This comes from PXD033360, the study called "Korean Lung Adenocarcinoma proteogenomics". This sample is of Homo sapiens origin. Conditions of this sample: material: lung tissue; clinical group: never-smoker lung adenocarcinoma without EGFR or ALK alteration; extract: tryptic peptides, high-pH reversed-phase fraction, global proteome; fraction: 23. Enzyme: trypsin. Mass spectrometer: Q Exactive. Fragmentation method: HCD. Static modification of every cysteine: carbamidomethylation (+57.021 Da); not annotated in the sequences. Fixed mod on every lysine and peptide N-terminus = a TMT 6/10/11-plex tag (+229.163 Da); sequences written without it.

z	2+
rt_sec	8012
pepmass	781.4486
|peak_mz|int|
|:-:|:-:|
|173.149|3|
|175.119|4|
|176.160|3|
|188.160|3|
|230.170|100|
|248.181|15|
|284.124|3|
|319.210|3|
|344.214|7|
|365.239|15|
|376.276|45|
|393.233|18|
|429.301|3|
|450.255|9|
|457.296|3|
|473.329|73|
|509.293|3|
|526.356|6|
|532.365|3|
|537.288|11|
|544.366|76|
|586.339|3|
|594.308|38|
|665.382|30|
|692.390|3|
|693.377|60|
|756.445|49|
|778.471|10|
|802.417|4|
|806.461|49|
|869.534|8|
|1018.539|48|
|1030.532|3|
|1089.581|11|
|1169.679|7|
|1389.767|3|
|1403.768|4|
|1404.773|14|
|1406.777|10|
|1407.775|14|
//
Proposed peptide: YGSGVLPDAPK, probability 90%
Formula: C66[13C]8H118N14[15N]2O20 | Precursor mass error: -5.8 ppm | Protein: RNA polymerase-associated protein RTF1 homolog (RTF1, Q92541) | Taxon: Homo sapiens | Residues the ladder does not order: P7-D8
Matched peaks:
230.170 whole tag
284.124 internal-PDA
365.239 a1
376.276 y1
393.233 b1
450.255 b2
473.329 y2
509.293 a3
526.356 y3-H2O
537.288 b3
544.366 y3
594.308 b4
665.382 a5
693.377 b5
756.445 y5
778.471 a6
806.461 b6
869.534 y6
1018.539 b8
1089.581 b9
1169.679 y10